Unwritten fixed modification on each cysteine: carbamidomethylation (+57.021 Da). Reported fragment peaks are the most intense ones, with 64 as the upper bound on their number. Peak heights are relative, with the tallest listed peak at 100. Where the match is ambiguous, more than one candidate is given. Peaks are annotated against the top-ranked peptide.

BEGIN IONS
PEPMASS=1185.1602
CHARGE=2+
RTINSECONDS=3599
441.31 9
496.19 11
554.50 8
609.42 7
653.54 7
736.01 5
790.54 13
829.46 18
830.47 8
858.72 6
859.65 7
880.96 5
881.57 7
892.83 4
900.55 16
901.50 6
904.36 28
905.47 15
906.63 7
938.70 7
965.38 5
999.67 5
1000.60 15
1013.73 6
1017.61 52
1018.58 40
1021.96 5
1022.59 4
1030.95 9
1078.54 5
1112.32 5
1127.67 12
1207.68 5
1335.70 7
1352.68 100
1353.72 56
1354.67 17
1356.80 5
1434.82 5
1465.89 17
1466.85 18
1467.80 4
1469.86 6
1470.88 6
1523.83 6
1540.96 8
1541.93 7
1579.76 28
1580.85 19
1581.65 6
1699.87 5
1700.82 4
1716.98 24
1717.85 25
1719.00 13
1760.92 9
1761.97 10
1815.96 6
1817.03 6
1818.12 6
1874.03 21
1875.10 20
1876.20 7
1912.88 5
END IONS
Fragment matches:
y3 +WYK	496.19
y4 +I	609.42
y6 +GY	829.46
y7 +A	900.55
y8 +L	1013.73
y9 +N	1127.67
y11 +PQ	1352.68
y12 +L	1465.89
y13 +N	1579.76
y14 +H	1716.98
y15 +V	1815.96
y16++ +L	965.38
b4	441.31
b5 +L	554.50
b6 +V	653.54
b7 +H	790.54
b8 +N	904.36
b9 +L	1017.61
b12 +PQN	1356.80
b13 +L	1469.86
b14 +A	1540.96
b16 +GY	1760.92
b17 +I	1874.03
b18++ +W	1030.95
y11-NH3	1335.70
y14-NH3	1699.87
b9-H2O	999.67
b9-NH3	1000.60
b14-NH3	1523.83
y6 isotope	830.47
y7 isotope	901.50
b8 isotope	905.47
b9 isotope	1018.58
y11 isotope	1353.72
y12 isotope	1466.85
b13 isotope	1470.88
b14 isotope	1541.93
y13 isotope	1580.85
y14-NH3 isotope	1700.82
y14 isotope	1717.85
b16 isotope	1761.97
y15 isotope	1817.03
b17 isotope	1875.10
Likeliest peptide: DVLLLVHNLPQNLAGYIWYK
Certainty: confident, 99%
Molecular formula: C114H173N27O28
Calculated monoisotopic mass: 2368.2943 Da
Precursor mass error: +4.9 ppm
Bond coverage: 13 of 19
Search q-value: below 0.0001
Measured neutral mass: 2368.306 Da

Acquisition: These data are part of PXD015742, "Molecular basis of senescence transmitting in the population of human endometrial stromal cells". Taxonomy: Homo sapiens. The study asks whether senescent human endometrial stromal cells transmit senescence to young cells through secreted factors. Conditioned media from young control cells and from H2O2-induced senescent cells were compared by shotgun secretome proteomics. Sample conditions: strain: endometrial stromal cells from menstrual blood; material: conditioned medium (secretome); treatment: sublethal H2O2 oxidative stress (senescent); time: 7 days after oxidative stress; medium: serum-free DMEM/F12, 16 h conditioning. Proteins were cut into peptides with trypsin. The measurements were made on LTQ Orbitrap Velos. Expect fragment mass errors of up to 0.5 m/z.